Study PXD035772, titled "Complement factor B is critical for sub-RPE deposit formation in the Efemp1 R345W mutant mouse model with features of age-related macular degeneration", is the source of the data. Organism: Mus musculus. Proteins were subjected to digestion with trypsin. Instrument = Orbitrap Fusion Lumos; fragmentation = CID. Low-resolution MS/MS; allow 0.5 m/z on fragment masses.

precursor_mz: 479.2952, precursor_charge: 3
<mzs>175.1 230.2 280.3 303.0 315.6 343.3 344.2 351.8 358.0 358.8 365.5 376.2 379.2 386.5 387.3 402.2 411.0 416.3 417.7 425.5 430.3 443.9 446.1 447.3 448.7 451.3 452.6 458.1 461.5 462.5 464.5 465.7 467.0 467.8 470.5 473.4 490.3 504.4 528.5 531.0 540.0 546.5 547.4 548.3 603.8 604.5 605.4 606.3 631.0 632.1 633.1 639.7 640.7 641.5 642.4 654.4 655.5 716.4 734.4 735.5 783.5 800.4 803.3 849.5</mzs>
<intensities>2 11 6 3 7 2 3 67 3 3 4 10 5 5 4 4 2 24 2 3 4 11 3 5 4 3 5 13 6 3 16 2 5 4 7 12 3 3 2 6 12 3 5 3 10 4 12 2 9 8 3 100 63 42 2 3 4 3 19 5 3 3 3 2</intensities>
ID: [TMT6plex]-FIPFPASAK[TMT6plex]
Assignment confidence: highly likely, 95%
Matched intensity: 24% | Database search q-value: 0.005 | From protein: Tapasin (Tapbp, Q9R233) | Protein's organism: Mus musculus | Precursor neutral mass: 1434.864 Da | Stretches of unproven order: F1-I2, A6-S7
Peak labels: 351.8 = y5^2, 376.2 = y1, 416.3 = b5^2 or y6-H2O^2, 447.3 = y2, 490.3 = b2, 605.4 = y4, 606.3 = y4 isotope, 734.4 = b4, 735.5 = b4 isotope, 849.5 = y6